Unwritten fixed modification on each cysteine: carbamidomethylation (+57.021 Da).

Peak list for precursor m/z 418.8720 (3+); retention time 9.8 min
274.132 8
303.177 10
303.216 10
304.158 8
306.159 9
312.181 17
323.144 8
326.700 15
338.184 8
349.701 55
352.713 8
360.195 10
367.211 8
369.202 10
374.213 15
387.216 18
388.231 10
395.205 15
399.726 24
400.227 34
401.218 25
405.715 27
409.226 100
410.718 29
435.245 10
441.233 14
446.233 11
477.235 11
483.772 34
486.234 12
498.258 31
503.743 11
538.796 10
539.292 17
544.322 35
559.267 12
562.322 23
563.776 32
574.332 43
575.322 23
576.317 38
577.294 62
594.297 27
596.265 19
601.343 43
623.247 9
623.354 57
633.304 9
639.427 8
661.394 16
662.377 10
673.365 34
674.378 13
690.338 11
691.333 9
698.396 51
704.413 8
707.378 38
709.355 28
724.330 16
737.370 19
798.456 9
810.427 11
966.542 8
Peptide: GAMNAHEGVVNR [good]
Modifications: none
Calculated monoisotopic mass: 1253.5935 Da
Bond coverage: 7 of 11
Protein: Non-ribosomal peptide synthetase/polyketide synthase (MXAN_3779, Q1D5W2)
Position in protein: 1316-1327
Taxon: Myxococcus xanthus
Observed mass: 1253.594 Da
Stretches of unproven order: G1-A2, G8-V9, V10-R12
Identified fragments: 544.322 = y5, 673.365 = y6, 563.776 = y10++, 498.258 = y9++, 405.715 = y7++, 441.233 = y8++, 810.427 = y7, 388.231 = y3

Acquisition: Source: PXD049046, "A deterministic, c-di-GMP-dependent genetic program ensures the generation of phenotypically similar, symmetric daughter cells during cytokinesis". The sample comes from Myxococcus xanthus. Sample conditions: material: cells; treatment: biotin 100 µM and cephalexin 35 µg/ml; time: 4 h; medium: 1% CTT liquid medium; extract: streptavidin enrichment of biotinylated proteins, on-bead tryptic digest. Digestion: trypsin. The mass spectrometer used was Orbitrap Exploris 480, with HCD as the fragmentation method.